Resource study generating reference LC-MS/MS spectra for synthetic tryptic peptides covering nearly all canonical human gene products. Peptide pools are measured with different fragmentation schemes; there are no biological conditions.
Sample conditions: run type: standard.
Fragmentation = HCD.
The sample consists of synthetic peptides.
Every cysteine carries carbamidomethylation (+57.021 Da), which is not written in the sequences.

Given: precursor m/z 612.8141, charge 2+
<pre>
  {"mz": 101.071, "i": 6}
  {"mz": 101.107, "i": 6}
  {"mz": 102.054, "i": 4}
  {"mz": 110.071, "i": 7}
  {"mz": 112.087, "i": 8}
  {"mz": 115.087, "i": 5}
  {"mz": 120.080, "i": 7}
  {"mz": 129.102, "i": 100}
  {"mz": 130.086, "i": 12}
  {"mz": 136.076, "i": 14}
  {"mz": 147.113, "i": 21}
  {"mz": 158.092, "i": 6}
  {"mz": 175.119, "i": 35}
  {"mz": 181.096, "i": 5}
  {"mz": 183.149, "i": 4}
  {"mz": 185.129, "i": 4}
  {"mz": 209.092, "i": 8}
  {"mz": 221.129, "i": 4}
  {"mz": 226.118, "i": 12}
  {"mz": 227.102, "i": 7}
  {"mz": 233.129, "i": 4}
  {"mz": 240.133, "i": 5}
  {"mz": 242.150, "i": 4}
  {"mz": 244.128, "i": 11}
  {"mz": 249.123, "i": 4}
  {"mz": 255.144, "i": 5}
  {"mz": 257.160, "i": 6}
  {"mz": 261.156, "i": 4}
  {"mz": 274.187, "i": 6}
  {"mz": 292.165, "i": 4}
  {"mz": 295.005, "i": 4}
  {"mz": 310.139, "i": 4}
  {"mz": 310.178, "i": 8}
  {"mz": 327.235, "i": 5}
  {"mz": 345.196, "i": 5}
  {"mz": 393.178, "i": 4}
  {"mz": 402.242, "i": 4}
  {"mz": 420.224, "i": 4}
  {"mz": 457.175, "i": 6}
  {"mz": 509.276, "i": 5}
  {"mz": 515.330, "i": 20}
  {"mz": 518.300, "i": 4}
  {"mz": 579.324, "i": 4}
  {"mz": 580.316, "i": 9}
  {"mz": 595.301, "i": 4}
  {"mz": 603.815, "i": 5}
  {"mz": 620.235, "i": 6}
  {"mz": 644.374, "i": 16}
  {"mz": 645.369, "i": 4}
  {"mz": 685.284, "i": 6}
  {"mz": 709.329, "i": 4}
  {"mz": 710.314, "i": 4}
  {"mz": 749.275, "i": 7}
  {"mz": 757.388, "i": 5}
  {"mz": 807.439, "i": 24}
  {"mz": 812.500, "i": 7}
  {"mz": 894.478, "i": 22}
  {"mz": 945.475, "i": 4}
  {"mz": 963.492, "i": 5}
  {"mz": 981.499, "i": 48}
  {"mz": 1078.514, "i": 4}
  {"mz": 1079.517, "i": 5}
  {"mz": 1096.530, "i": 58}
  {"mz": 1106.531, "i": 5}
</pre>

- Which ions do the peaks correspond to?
  * 101.071 = imm Q
* 101.107 = a1
* 102.054 = imm E
* 112.087 = imm R-NH3
* 136.076 = imm Y
* 158.092 = y1-NH3
* 175.119 = y1
* 226.118 = b2-H2O
* 227.102 = b2-NH3
* 242.150 = int(LQ)
* 244.128 = b2
* 257.160 = y2-NH3
* 274.187 = y2
* 402.242 = y3
* 515.330 = y4
* 603.815 = prec-H2O²⁺
* 644.374 = y5
* 807.439 = y6
* 894.478 = y7
* 963.492 = y8-H2O
* 981.499 = y8
* 1078.514 = y9-H2O
* 1079.517 = y9-NH3
* 1096.530 = y9

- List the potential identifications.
  KDSSYELQVR (prob. 99%)